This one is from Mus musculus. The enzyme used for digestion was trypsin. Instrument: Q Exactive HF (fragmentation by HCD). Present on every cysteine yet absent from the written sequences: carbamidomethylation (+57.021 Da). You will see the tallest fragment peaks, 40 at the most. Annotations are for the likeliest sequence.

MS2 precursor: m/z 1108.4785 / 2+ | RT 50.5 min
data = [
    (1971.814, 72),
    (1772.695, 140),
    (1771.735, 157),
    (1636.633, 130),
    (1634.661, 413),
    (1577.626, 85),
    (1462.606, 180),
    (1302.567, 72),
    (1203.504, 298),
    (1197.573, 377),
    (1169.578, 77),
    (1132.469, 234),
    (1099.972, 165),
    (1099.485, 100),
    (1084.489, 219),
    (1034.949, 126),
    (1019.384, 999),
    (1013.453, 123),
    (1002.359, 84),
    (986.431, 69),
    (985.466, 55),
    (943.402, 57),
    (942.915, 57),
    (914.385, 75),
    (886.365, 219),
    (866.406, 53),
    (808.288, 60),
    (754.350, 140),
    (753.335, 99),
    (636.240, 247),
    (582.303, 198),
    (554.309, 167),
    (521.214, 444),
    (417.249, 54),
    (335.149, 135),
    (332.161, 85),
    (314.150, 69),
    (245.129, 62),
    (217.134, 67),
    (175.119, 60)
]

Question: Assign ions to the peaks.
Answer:
| m/z | ion |
|---|---|
| 175.119 | y1 |
| 217.134 | a2 |
| 245.129 | b2 |
| 314.150 | b3-H2O |
| 332.161 | b3 |
| 335.149 | y2 |
| 521.214 | y4 |
| 554.309 | a5 |
| 582.303 | b5 |
| 636.240 | y5 |
| 754.350 | b7 |
| 808.288 | y7 |
| 886.365 | y16(2+) |
| 914.385 | b8 |
| 942.915 | y17(2+) |
| 986.431 | y18(2+) |
| 1002.359 | y9-NH3 |
| 1013.453 | b9 |
| 1019.384 | y9 |
| 1034.949 | y19(2+) |
| 1084.489 | b10 |
| 1099.485 | precursor-H2O(2+) |
| 1099.972 | precursor-NH3(2+) |
| 1132.469 | y10 |
| 1169.578 | a11 |
| 1197.573 | b11 |
| 1203.504 | y11 |
| 1302.567 | y12 |
| 1462.606 | y13 |
| 1577.626 | y14 |
| 1634.661 | y15 |
| 1771.735 | y16 |
| 1971.814 | y18 |

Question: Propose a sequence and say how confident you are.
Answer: FPSLHGDCVALPNGDDGECR 99%

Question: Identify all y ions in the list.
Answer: y1, y2, y4, y5, y7, y9, y10, y11, y12, y13, y14, y15, y16, y17, y18 and y19.